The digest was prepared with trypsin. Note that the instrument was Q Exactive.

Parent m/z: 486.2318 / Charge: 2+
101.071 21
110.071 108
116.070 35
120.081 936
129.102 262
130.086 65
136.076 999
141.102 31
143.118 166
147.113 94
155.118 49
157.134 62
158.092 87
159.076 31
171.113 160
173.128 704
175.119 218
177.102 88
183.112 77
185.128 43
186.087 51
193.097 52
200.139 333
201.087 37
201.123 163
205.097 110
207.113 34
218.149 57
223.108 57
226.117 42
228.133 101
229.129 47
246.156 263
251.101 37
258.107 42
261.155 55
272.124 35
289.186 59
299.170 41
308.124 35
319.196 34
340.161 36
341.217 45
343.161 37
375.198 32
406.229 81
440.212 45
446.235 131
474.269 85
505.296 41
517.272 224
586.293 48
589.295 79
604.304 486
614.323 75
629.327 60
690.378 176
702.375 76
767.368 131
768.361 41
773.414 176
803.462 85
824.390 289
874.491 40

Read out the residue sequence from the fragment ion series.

Precursor (2+) at m/z 486.2318: neutral mass 970.449 Da.

y ladder, read from the C-terminal end, beginning with water plus a proton (19.018):
y1 175.119: +156.101 = R
y2 246.156: +71.037 = A
y3 375.198: +129.042 = E
y4 446.235: +71.037 = A
y5 517.272: +71.037 = A
y6 604.304: +87.032 = S
y7 767.368: +163.064 = Y
y8 824.390: +57.022 = G
Subtract the last y ion from the whole peptide (MH+): 147.07 = F

The match is FGYSAAEAR (calculated mass 970.451 Da).

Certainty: 0.99
Explained peaks: 175.119 (y1), 246.156 (y2), 375.198 (y3), 446.235 (y4), 517.272 (y5), 604.304 (y6), 767.368 (y7), 824.390 (y8), 205.097 (b2), 158.092 (y1-NH3), 229.129 (y2-NH3), 586.293 (y6-H2O), 177.102 (a2), 159.076 (int. SA), 201.087 (int. AE), 223.108 (int. YS-CO), 251.101 (int. YS), 272.124 (int. AAE), 308.124 (int. GYS), 343.161 (int. AAEA), 120.081 (imm F), 136.076 (imm Y)